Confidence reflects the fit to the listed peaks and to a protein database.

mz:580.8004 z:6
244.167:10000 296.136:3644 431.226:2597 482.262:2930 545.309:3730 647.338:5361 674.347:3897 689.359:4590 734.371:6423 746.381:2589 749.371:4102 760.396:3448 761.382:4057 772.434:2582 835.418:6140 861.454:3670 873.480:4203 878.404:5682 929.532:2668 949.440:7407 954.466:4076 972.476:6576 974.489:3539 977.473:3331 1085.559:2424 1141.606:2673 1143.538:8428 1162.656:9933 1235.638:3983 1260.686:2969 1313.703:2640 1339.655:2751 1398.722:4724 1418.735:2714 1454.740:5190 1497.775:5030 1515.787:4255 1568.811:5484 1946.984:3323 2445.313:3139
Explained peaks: y(2) +PK = 244.167 | y(7) = 647.338 | y(8) +S = 734.371 | y(9) +T = 835.418 | y(10) +H = 972.476 | y(11) +I = 1085.559 | y(13) 2+ +YV = 674.347 | y(14) +A = 1418.735 | y(15) +P = 1515.787 | y(10)-H2O = 954.466 | y(15)-H2O = 1497.775 | b(19)-H2O = 1946.984 | b(19)-NH3 2+ = 974.489 | SAH internal = 296.136
Candidate: QDLSAHPDTAPVTGLRPAHPAYVIHTSGSTGTPK
Estimated probability: 90%
Molecular formula: C152H239N45O49
Calculated monoisotopic mass: 3478.7593 Da
Explained intensity: 38%
Bond coverage: 9 of 33
Protein: Tyrocidine synthase 3 (tycC3, A0ABY3YY77)
Species: Streptomyces rimosus
Stretches of unproven order: Q1-H19, Y22-V23, G28-T32, P33-K34

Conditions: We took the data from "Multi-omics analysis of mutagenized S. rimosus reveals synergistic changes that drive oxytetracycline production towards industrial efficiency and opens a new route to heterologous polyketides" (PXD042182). The sample was prepared from Streptomyces rimosus subsp. rimosus. The sample: material: cells. The proteins were cleaved with trypsin. These spectra were measured on Q Exactive HF. Processing: isotope clusters collapsed and converted to charge 1; other peaks left as measured.